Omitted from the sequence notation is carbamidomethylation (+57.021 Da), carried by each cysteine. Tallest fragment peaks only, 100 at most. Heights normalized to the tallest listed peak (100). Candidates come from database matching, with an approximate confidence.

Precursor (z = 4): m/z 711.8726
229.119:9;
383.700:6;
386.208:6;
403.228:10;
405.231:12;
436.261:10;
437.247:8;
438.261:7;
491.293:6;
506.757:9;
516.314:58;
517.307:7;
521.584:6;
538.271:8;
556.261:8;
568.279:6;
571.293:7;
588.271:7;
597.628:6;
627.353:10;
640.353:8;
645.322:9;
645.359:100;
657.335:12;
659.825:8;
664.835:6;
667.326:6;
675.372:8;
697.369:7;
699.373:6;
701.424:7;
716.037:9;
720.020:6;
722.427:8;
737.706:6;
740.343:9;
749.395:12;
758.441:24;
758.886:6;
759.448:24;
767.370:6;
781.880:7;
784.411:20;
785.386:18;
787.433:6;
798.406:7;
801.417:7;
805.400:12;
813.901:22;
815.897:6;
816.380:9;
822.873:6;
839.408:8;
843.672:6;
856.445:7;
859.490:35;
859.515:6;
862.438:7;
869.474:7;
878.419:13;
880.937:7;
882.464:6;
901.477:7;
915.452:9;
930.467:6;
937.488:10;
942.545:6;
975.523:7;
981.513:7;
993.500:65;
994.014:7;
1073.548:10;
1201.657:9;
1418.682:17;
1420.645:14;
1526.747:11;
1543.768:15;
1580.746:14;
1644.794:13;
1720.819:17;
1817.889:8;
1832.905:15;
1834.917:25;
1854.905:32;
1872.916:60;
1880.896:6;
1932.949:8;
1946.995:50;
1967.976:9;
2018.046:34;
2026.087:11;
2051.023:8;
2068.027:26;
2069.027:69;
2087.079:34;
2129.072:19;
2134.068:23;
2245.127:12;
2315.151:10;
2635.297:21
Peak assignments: nothing assigned
Candidate: no confident match

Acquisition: Organism: Mus musculus. Experimental condition: material: bone marrow myeloma cells; treatment: immunoprecipitation with anti-YBX1 antibody; extract: YBX1 immunoprecipitate, in-gel trypsin digest. Protein digestion was performed with trypsin. The measurements used Q Exactive HF as the mass spectrometer and CID for fragmentation.